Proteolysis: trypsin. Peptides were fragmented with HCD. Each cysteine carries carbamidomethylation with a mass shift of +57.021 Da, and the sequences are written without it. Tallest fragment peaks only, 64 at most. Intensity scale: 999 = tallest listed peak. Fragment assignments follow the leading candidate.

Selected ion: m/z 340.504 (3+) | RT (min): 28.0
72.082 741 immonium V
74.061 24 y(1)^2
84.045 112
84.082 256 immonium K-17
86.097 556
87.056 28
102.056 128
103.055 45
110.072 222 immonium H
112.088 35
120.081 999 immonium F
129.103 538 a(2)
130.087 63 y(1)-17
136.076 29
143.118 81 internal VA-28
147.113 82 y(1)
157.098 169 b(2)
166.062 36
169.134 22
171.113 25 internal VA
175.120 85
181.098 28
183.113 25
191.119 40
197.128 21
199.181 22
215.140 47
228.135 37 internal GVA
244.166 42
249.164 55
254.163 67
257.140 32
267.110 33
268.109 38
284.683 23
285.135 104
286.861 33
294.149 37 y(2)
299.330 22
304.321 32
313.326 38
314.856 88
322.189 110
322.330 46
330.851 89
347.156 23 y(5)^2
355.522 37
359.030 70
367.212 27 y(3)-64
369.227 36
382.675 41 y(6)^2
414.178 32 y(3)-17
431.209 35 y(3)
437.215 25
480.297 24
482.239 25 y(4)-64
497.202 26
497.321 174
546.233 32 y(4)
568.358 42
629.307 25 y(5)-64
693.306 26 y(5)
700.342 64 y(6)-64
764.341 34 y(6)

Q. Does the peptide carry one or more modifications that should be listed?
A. Yes. On the peptide: oxidation on M8.

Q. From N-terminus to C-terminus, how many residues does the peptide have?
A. The peptide has 9 residues.

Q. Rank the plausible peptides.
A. VGVAFDHM[+15.9949]K
Chance of being right: 0.99

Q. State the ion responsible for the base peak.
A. It is immonium F at m/z 120.081: the immonium ion of phenylalanine.

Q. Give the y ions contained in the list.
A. y1, y2, y3, y4, y5 and y6.

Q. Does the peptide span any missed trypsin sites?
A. No.